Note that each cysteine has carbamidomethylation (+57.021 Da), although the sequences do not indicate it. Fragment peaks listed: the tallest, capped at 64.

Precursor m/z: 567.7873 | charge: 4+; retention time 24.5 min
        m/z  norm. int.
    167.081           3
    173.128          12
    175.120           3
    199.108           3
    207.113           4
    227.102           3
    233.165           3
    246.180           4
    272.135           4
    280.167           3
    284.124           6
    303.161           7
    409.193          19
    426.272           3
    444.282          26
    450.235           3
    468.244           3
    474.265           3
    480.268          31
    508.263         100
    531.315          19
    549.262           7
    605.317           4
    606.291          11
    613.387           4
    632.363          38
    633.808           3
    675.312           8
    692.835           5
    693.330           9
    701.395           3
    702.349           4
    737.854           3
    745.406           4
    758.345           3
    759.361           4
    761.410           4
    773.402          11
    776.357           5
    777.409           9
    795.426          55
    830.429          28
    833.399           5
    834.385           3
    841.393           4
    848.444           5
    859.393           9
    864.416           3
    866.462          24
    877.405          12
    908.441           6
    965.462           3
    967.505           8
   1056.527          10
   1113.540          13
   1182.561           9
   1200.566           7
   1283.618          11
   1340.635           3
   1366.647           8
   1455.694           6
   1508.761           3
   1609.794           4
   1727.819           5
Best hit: RDHVPPAGPEGSTTAYTSPTVK
Estimated probability: 99%
Other contenders: -
Chemical formula: C98H154N28O34 | Explained intensity: 75% | Backbone bonds with an ion: 16 of 21 | From protein: GST N-terminal domain-containing protein (SMACR_00542, A0A8S9A122) | Termini: one end was not made by the enzyme | Residues whose order the peaks leave open: R1-D2, P6-A7, P9-E10, P19-T20, V21-K22
Peak annotations:
int. PT: 199.108
int. PE: 227.102
y2: 246.180
b2: 272.135
int. GPE: 284.124
b5++: 303.161
b3: 409.193
y4-H2O: 426.272
y4: 444.282
a4: 480.268
b4: 508.263
y5: 531.315
b5: 605.317
y6: 632.363
b14-H2O++: 692.835
b14-NH3++: 693.330
a7: 745.406
b7: 773.402
y7-H2O: 777.409
y7: 795.426
b8: 830.429
y8-H2O: 848.444
y8: 866.462
y9: 967.505
b10: 1056.527
b11: 1113.540
b12-H2O: 1182.561
b12: 1200.566
b13-H2O: 1283.618
b15-H2O: 1455.694

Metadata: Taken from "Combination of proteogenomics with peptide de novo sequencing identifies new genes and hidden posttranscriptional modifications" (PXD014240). This sample is of Sordaria macrospora origin. Experimental condition: strain: R19027 (wild type); genotype: wild type; genome: PRJNA391581; material: mycelium; time: 7 days; medium: BMM liquid medium; method: trypsin digestion, pH 8. Digestion of the proteins employed trypsin.